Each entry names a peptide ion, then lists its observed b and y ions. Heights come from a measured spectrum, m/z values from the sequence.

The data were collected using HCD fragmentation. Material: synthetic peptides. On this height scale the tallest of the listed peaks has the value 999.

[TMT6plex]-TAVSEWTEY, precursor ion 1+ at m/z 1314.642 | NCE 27
- 717.398;999 "b5"
- 1133.568;849 "b8"
- 903.477;799 "b6"
- 1004.525;609 "b7"
- 501.323;559 "b3"
- 588.355;280 "b4"
- 402.255;230 "b2"
- 331.218;110 "b1"
- 984.431;20 "y8"
- 598.251;10 "y4"

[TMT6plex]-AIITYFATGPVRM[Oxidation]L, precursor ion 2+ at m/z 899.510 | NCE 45
- 301.207;999 "b1"
- 414.291;599 "b2"
- 527.375;280 "b3"
- 628.423;270 "b4"
- 791.486;170 "b5"
- 938.555;90 "b6"
- 1009.592;50 "b7"
- 1110.640;10 "b8"
- 1167.661;10 "b9"

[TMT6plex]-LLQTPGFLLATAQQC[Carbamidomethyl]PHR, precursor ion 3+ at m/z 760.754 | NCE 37
- 685.445;999 "b4"
- 839.519;728 "b6"
- 986.587;699 "b7"
- 1068.500;514 "y9"
- 584.397;500 "b3"
- 997.463;400 "y8"
- 175.119;385 "y1"
- 825.378;385 "y6"
- 896.416;300 "y7"
- 1099.671;285 "b8"
- 409.231;271 "y3"
- 456.338;214 "b2"
- 569.261;214 "y4"
- 343.254;200 "b1"
- 1181.584;200 "y10"
- 697.320;185 "y5"
- 312.178;57 "y2"